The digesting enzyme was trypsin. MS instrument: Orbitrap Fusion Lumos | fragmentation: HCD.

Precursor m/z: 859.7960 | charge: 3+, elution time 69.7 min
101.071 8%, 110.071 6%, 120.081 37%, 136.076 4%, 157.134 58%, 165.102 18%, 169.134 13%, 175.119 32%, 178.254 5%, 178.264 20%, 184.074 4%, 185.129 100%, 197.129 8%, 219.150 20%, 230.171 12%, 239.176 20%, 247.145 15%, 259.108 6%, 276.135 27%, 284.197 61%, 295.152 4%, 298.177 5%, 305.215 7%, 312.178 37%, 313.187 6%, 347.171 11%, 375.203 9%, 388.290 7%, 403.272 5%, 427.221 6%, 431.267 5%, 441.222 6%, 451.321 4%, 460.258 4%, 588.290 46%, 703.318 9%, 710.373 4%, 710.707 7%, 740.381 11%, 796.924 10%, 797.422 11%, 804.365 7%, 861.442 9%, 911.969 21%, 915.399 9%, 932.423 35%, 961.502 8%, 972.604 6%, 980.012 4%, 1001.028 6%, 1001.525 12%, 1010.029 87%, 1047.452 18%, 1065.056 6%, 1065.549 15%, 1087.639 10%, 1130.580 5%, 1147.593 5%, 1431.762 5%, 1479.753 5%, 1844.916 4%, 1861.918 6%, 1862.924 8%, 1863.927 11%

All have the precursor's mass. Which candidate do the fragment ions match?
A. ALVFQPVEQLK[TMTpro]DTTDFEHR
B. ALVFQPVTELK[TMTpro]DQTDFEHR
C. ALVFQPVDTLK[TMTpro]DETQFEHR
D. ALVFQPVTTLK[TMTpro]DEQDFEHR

Best fit: B
Matching b and y ions: 13 for A, 19 for B, 11 for C and 13 for D.

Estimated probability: 99%
Assigned peaks: 101.071 imm(Q); 110.071 imm(H); 120.081 imm(F); 157.134 a2+; 169.134 PV-CO internal; 175.119 y1+; 185.129 b2+; 197.129 PV internal; 219.150 VF-CO internal; 247.145 VF internal; 276.135 FQ internal; 284.197 b3+; 295.152 y2-NH3+; 298.177 PVT internal; 305.215 intact tag; 312.178 y2+; 375.203 VFQ internal; 403.272 a4+; 427.221 PVTE internal; 431.267 b4+; 441.222 y3+; 588.290 y4+; 703.318 y5+; 740.381 y9++; 796.924 y10++; 797.422 y10++ 13C; 804.365 y6+; 861.442 y11++; 911.969 y12++; 915.399 y7-NH3+; 932.423 y7+; 961.502 y13++; 972.604 PVTELK[TMTpro] internal; 1001.028 y14-H2O++; 1001.525 y14-NH3++; 1010.029 y14++; 1047.452 y8+; 1065.056 y15-H2O++; 1065.549 y15-NH3++; 1147.593 y16++; 1479.753 y9+